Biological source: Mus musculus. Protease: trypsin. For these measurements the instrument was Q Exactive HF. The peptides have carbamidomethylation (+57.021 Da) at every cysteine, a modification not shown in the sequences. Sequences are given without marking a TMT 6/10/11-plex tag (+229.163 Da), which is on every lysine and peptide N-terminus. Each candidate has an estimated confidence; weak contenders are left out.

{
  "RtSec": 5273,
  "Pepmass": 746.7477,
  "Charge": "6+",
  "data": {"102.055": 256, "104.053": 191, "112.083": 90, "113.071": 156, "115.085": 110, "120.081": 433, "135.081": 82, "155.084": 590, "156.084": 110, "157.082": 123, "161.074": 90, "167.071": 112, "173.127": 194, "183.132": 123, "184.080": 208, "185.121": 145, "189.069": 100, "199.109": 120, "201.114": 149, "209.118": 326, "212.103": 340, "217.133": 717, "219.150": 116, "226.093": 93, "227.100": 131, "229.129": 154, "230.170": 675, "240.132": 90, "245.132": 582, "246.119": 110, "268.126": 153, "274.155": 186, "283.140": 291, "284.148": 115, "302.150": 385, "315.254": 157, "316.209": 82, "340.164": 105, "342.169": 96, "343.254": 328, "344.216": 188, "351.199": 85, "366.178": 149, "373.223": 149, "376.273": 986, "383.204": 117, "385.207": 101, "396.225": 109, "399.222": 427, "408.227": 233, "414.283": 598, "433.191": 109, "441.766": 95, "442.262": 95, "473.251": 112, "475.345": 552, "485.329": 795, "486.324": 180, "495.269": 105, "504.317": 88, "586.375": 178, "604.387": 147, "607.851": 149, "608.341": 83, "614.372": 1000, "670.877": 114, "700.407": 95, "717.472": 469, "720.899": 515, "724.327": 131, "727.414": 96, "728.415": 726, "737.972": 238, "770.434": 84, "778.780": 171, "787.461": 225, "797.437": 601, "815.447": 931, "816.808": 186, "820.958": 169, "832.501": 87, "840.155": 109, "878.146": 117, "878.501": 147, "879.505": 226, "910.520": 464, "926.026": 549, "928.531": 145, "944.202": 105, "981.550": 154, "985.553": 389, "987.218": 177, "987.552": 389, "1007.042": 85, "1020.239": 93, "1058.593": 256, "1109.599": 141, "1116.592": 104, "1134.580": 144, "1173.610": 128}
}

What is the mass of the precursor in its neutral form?
4474.443 Da, which is the difference m/z − 1.00728 multiplied by 6.

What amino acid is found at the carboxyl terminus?
Lysine (K).

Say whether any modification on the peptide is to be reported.
No, none to report.

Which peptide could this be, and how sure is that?
IAAENSIGMGPFVETPNALVIRDPITVPERPEDLEVK - high, 99%

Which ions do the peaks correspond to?
y1 (376.273) | y2 (475.345) | y3 (604.387) | y4 (717.472) | y5 (832.501) | y7 (1058.593) | y8^2 (607.851) | y10^2 (720.899) | y11^2 (770.434) | y12^2 (820.958) | y14^2 (926.026) | y18^3 (778.780) | y20^3 (840.155) | y22^3 (910.520) | y23^3 (944.202) | y24^3 (987.218) | y25^3 (1020.239) | b1 (343.254) | b3 (485.329) | b4 (614.372) | b5 (728.415) | b6 (815.447) | b7 (928.531) | b8 (985.553) | b9 (1116.592) | b10 (1173.610) | y3-H2O (586.375) | b6-H2O (797.437) | internal GM-CO (161.074) | internal GM (189.069) | internal TP (199.109) | internal PN (212.103) | internal PNA (283.140) | internal GPF (302.150) | internal PER (383.204) | internal PNAL (396.225) | internal MGPF (433.191) | internal PERPED (724.327) | imm(E) (102.055) | imm(M) (104.053) | imm(F) (120.081) | whole tag (230.170) | y24^3 13C (987.552)

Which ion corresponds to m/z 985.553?
At m/z 985.553: b8, corresponding to the first 8 residues (IAAENSIG), charge 1+.

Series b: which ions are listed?
b1, b3, b4, b5, b6, b7, b8, b9 and b10.

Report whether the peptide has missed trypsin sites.
1 skipped, after R22.